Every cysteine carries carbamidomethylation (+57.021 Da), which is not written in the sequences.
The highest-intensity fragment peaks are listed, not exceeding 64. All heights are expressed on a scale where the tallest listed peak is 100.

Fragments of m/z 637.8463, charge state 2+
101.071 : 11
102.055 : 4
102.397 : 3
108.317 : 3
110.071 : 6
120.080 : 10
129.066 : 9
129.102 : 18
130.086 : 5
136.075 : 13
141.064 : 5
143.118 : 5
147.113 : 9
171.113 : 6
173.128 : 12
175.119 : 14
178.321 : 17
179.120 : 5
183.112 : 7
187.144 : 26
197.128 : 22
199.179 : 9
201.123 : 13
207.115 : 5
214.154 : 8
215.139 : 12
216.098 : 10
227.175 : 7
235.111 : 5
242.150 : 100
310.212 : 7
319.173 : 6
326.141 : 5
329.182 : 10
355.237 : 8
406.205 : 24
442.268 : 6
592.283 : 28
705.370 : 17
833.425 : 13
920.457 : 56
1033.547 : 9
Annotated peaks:
y1	175.119
y3	319.173
y4	406.205
y5	592.283
y6	705.370
y7	833.425
y8	920.457
y9	1033.547
b2	129.066
b3	242.150
b4	355.237
b5	442.268
a2	101.071
a3	214.154
internal LS-28	173.128
internal LS-18	183.112
internal LL-28	199.179
internal LS	201.123
internal SQ	216.098
internal LL	227.175
internal LSQ	329.182
What it could be:
1. GALLSQLWSSGR (99%)
Monoisotopic mass: 1273.6779 Da
Error: +0.1 ppm
Explained intensity: 66%
Backbone bonds with an ion: 9 of 11
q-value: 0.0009

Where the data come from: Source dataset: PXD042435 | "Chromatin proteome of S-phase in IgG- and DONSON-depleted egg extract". The sample was obtained from Xenopus laevis. The sample: material: egg extract replicating chromatin; fraction: band 08. The protease here was trypsin. The spectra were recorded on Orbitrap Fusion Lumos.